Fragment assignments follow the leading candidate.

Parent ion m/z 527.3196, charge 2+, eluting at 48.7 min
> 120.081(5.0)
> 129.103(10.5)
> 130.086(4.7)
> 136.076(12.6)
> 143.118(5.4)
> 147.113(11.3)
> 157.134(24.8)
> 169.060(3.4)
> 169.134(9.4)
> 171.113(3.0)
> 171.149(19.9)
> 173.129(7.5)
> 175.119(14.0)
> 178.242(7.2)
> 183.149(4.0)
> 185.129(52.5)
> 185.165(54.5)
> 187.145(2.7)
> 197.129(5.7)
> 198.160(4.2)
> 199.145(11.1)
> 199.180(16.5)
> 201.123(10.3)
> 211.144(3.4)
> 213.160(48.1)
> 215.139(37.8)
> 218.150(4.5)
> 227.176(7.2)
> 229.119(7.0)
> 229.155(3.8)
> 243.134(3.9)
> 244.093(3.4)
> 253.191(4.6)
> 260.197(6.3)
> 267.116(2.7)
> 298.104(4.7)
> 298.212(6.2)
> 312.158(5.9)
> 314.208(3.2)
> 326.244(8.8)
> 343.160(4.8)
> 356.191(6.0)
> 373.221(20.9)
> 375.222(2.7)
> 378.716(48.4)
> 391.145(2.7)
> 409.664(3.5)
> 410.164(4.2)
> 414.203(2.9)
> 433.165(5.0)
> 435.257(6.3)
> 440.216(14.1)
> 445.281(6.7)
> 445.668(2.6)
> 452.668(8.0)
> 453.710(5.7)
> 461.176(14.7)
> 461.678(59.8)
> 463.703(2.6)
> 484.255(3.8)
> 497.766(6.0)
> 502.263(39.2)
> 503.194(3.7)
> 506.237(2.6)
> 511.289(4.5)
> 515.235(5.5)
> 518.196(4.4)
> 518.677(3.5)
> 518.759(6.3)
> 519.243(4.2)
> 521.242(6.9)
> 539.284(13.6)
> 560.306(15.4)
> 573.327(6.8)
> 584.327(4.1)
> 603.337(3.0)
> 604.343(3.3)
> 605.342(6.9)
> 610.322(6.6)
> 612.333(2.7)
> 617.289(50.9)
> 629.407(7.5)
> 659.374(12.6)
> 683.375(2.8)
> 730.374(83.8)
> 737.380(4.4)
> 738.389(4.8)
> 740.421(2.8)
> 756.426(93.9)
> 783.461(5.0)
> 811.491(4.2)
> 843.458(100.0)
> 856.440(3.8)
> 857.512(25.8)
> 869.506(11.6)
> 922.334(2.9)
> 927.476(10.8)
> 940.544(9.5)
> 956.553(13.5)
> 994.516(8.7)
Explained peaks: y1-H2O at 129.103 | y1-NH3 at 130.086 | y1 at 147.113 | a2 at 157.134 | b2 at 185.129 | y2-NH3 at 201.123 | y2 at 218.150 | b3 at 298.212 | PVD internal at 312.158 | VDQ internal at 343.160 | y7++ at 378.716 | y8++ at 435.257 | PVDQ internal at 440.216 | y4 at 445.281 | PVDQV internal at 539.284 | y5 at 560.306 | PVDQVA internal at 610.322 | y6 at 659.374 | y7 at 756.426 | y8 at 869.506 | y9 at 940.544
Putative IDs:
  LALPVDQVAK [high]
Modified residues: none
Molecular formula: C48H84N12O14
Monoisotopic mass: 1052.6230 Da
Precursor error: +1.6 ppm
Intensity explained: 29%
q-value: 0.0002
Measured neutral mass: 1052.625 Da
Termini: one end was not made by the enzyme
Residues whose order the peaks leave open: Q7-V8

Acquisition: Material from Moorella thermoacetica ATCC 39073 was analysed. Sample details: strain: ATCC 39073. Enzyme: trypsin. The instrument was Orbitrap Fusion Lumos, and the fragmentation method was HCD.